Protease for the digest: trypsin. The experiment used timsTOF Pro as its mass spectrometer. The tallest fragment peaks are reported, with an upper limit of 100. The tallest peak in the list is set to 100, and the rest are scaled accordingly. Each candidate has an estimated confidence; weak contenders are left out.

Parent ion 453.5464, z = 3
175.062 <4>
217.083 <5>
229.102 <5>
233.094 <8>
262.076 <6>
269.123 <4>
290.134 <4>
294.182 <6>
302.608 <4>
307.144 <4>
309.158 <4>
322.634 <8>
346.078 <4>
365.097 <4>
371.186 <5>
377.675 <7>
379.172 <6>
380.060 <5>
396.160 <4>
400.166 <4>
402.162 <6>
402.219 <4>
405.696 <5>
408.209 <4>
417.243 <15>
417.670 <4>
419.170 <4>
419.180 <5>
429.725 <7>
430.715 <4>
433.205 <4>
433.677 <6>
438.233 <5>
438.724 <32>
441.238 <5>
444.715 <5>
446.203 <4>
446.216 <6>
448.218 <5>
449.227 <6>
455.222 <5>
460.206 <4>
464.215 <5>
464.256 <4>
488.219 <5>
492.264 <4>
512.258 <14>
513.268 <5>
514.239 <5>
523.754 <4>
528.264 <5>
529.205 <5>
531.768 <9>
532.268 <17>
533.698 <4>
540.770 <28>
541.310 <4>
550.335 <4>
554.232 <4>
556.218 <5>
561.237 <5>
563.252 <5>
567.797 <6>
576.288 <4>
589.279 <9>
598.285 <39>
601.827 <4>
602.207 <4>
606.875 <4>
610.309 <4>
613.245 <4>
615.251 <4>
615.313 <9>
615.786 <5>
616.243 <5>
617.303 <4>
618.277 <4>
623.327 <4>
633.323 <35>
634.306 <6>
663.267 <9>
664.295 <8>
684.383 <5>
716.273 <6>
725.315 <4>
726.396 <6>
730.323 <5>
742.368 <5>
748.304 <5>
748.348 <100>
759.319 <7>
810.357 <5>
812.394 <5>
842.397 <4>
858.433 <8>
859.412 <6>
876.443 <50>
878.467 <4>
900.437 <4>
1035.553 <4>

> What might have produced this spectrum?
- YDGFKDTDIER | 99%

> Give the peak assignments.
[(217.083, "internal-DT"), (417.243, "y3"), (429.725, "y7-H2O 2+"), (438.724, "y7 2+"), (448.218, "internal-DGFK"), (460.206, "internal-KDTD"), (512.258, "y8 2+"), (531.768, "y9-H2O 2+"), (532.268, "y4"), (540.770, "y9 2+"), (589.279, "y10-H2O 2+"), (598.285, "y10 2+"), (615.313, "y5-H2O"), (633.323, "y5"), (730.323, "y6-H2O"), (748.348, "y6"), (858.433, "y7-H2O"), (859.412, "y7-NH3"), (876.443, "y7")]

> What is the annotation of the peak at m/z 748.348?
The ion y6 accounts for m/z 748.348: the last 6 residues (DTDIER), charge 1+.

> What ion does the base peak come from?
The peak at m/z 748.348 belongs to y6, i.e. the last 6 residues (DTDIER), charge 1+.

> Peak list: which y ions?
y3, y4, y5, y6, y7, y8, y9 and y10.